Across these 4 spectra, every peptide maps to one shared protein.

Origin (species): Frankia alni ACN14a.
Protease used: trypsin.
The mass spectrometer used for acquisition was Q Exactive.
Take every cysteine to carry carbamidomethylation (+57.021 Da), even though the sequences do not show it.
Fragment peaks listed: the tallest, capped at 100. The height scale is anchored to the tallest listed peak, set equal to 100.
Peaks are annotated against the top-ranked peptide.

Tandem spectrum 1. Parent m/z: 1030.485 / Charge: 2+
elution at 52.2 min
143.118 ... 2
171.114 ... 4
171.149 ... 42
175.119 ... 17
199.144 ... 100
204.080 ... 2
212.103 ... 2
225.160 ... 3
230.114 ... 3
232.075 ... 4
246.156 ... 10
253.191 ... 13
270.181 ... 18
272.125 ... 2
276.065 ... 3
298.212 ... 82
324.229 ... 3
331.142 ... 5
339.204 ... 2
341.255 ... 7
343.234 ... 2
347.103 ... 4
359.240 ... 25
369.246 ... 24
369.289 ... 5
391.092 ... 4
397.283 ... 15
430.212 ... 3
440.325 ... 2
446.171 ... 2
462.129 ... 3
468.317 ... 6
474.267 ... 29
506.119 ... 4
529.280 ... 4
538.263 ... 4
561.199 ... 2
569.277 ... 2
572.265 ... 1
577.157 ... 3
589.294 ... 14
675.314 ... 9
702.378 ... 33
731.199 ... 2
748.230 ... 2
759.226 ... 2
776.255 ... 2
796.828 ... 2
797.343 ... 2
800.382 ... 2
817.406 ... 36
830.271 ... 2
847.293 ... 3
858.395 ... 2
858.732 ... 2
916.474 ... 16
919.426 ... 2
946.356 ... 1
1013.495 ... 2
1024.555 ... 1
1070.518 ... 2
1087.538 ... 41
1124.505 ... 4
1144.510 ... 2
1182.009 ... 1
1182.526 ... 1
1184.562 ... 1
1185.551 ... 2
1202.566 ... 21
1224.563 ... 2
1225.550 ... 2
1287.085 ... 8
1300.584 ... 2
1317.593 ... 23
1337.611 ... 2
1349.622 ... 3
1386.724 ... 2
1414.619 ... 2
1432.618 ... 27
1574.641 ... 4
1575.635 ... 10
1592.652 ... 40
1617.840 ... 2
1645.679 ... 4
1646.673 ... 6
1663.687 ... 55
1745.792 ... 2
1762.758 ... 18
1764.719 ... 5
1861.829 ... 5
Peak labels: [(143.118, "int. VA-CO"), (171.114, "int. VA"), (171.149, "a(2)+"), (175.119, "y(1)+"), (199.144, "b(2)+"), (204.080, "int. AC-CO"), (232.075, "int. AC"), (246.156, "y(2)+"), (270.181, "int. VVA"), (276.065, "int. CD"), (298.212, "b(3)+"), (331.142, "int. VAC"), (347.103, "int. ACD"), (359.240, "y(3)+"), (369.289, "a(4)+"), (391.092, "int. CDD"), (397.283, "b(4)+"), (430.212, "int. VVAC"), (440.325, "a(5)+"), (446.171, "int. VACD"), (462.129, "int. ACDD"), (468.317, "b(5)+"), (474.267, "y(4)+"), (506.119, "int. CDDD"), (572.265, "y(5)-NH3+"), (589.294, "y(5)+"), (702.378, "y(6)+"), (796.828, "y(14)++"), (800.382, "y(7)-NH3+"), (817.406, "y(7)+"), (858.395, "b(8)+"), (916.474, "y(8)+"), (1013.495, "y(9)-NH3+"), (1070.518, "y(10)-NH3+"), (1087.538, "y(10)+"), (1184.562, "y(11)-H2O+"), (1202.566, "y(11)+"), (1225.550, "b(12)-H2O+"), (1317.593, "y(12)+"), (1414.619, "y(13)-H2O+"), (1432.618, "y(13)+"), (1574.641, "y(14)-H2O+"), (1575.635, "y(14)-NH3+"), (1592.652, "y(14)+"), (1645.679, "y(15)-H2O+"), (1646.673, "y(15)-NH3+"), (1663.687, "y(15)+"), (1762.758, "y(16)+"), (1861.829, "y(17)+")]
Peptide: VVVVACDDDGNVDLDDLAR (confidence 0.99)

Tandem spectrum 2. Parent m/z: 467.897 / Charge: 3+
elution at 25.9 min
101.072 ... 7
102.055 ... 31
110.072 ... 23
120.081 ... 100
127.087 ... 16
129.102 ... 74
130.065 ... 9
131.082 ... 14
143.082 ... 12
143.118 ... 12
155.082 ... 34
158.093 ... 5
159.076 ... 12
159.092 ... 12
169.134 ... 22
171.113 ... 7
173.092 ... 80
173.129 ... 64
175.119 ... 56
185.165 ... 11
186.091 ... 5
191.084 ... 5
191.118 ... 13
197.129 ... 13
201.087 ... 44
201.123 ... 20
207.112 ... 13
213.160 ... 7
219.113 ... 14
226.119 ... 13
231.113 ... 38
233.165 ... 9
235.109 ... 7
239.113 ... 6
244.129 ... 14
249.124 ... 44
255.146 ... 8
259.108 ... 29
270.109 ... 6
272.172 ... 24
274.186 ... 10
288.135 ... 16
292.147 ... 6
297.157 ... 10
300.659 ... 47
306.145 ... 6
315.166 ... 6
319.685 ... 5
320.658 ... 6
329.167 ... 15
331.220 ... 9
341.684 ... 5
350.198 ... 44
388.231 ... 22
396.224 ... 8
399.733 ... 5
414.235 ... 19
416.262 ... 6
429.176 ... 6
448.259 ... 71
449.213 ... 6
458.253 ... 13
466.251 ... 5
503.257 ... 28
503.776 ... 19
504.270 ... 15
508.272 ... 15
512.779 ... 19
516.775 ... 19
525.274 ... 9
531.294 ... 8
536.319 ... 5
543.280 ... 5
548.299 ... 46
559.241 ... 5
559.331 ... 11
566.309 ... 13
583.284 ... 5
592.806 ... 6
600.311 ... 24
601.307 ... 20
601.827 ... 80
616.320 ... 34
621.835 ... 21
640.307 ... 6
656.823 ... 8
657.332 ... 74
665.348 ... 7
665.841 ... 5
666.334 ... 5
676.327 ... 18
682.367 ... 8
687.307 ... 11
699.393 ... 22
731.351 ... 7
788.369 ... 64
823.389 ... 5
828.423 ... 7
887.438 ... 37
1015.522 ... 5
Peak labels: [(102.055, "E immonium"), (158.093, "y(1)-NH3+"), (159.092, "W immonium"), (173.092, "a(2)+"), (175.119, "y(1)+"), (201.087, "b(2)+"), (244.129, "a(3)+"), (249.124, "b(5)-H2O++"), (255.146, "y(2)-NH3+"), (272.172, "y(2)+"), (315.166, "int. ADK"), (414.235, "int. ADKV"), (458.253, "y(3)+"), (508.272, "y(9)++"), (601.307, "y(11)++"), (616.320, "y(5)+"), (656.823, "y(12)-H2O++"), (731.351, "y(6)+"), (788.369, "y(7)+"), (887.438, "y(8)+")]
Peptide: AEADKVGDGTWPR (confidence 0.99)
Further peaks fit a co-eluting peptide: EFGPDNVR/2 at m/z 467.23, with y(2)+ 274.186, y(3)+ 388.231, y(4)+ 503.257, y(5)+ 600.311, y(6)+ 657.332

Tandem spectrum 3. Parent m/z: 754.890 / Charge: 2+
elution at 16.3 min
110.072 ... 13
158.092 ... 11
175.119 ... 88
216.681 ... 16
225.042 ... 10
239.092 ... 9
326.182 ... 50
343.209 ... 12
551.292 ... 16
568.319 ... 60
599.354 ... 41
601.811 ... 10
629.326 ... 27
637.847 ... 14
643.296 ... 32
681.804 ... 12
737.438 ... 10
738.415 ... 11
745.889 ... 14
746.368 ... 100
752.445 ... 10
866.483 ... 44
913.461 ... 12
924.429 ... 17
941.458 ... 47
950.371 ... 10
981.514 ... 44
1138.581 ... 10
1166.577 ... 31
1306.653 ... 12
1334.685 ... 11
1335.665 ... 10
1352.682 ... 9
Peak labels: [(110.072, "H immonium"), (158.092, "y(1)-NH3+"), (175.119, "y(1)+"), (326.182, "y(3)-NH3+"), (343.209, "y(3)+"), (551.292, "y(6)-NH3+"), (568.319, "y(6)+"), (629.326, "y(12)-NH3++"), (637.847, "y(12)++"), (643.296, "b(5)+"), (745.889, "precursor-H2O++"), (746.368, "precursor-NH3++"), (752.445, "y(8)+"), (866.483, "y(9)+"), (913.461, "a(8)+"), (924.429, "b(8)-NH3+"), (941.458, "b(8)+"), (981.514, "y(10)+"), (1138.581, "a(11)+"), (1166.577, "b(11)+"), (1334.685, "b(13)+")]
Peptide: AYHRDNALPGAPAR (confidence 0.99)

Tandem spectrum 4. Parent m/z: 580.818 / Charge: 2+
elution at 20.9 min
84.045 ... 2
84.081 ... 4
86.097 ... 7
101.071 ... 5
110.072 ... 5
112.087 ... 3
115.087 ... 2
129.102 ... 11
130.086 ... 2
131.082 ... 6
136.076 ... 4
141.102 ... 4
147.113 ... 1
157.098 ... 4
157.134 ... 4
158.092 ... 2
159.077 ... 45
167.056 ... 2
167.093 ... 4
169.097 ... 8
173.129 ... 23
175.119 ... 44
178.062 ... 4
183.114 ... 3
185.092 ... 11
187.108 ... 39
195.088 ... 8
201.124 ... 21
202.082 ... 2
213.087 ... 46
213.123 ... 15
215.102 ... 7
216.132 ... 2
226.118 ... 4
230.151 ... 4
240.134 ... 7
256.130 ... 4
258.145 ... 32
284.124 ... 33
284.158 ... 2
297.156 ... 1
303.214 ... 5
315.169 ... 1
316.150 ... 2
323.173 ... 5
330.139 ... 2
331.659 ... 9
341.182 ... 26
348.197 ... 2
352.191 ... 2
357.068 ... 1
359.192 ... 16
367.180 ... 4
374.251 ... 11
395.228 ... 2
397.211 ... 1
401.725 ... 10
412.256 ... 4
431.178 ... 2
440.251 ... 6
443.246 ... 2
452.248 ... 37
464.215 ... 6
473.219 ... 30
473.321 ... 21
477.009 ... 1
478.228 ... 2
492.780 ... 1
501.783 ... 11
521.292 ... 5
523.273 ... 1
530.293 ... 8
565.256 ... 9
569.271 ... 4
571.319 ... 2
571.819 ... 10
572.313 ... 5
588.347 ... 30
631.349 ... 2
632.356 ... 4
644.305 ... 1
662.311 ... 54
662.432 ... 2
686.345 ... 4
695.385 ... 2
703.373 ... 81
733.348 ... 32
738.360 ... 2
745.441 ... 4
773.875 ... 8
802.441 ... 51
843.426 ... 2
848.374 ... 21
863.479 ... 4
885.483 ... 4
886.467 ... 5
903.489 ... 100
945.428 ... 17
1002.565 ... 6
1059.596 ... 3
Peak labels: [(84.081, "K-NH3 immonium"), (112.087, "R-NH3 immonium"), (129.102, "int. GV-CO"), (131.082, "a(2)+"), (157.098, "int. GV"), (158.092, "y(1)-NH3+"), (159.077, "b(2)+"), (173.129, "int. VT-CO"), (175.119, "y(1)+"), (183.114, "int. VT-H2O"), (201.124, "int. VT"), (230.151, "a(3)+"), (240.134, "b(3)-H2O+"), (258.145, "b(3)+"), (303.214, "y(2)+"), (316.150, "int. TVD"), (341.182, "b(4)-H2O+"), (352.191, "y(6)++"), (359.192, "b(4)+"), (374.251, "y(3)+"), (401.725, "y(7)++"), (431.178, "int. TVDD"), (440.251, "b(5)-H2O+"), (443.246, "y(8)-H2O++"), (452.248, "y(8)++"), (473.321, "y(4)+"), (492.780, "y(9)-H2O++"), (501.783, "y(9)++"), (521.292, "y(10)-H2O++"), (530.293, "y(10)++"), (571.319, "y(5)-NH3+"), (588.347, "y(5)+"), (686.345, "y(6)-NH3+"), (703.373, "y(6)+"), (802.441, "y(7)+"), (885.483, "y(8)-H2O+"), (886.467, "y(8)-NH3+"), (903.489, "y(8)+"), (1002.565, "y(9)+")]
Peptide: TGVTVDDVAKR (confidence 0.99)
Further peaks fit a co-eluting peptide: DVPDAPSTSDR/2 at m/z 580.26, with b(2)+ 215.102, y(4)+ 478.228, y(5)+ 565.256, y(6)+ 662.311, y(7)+ 733.348, y(8)+ 848.374, y(9)+ 945.428

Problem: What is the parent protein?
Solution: Glycine dehydrogenase (decarboxylating) (gcvP, Q0RBX3).

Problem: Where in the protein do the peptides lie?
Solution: AYHRDNALPGAPAR (657-670), VVVVACDDDGNVDLDDLAR (694-712), TGVTVDDVAKR (901-911), AEADKVGDGTWPR (955-967).

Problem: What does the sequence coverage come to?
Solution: Residue count: 57 covered of 1048 total (5%).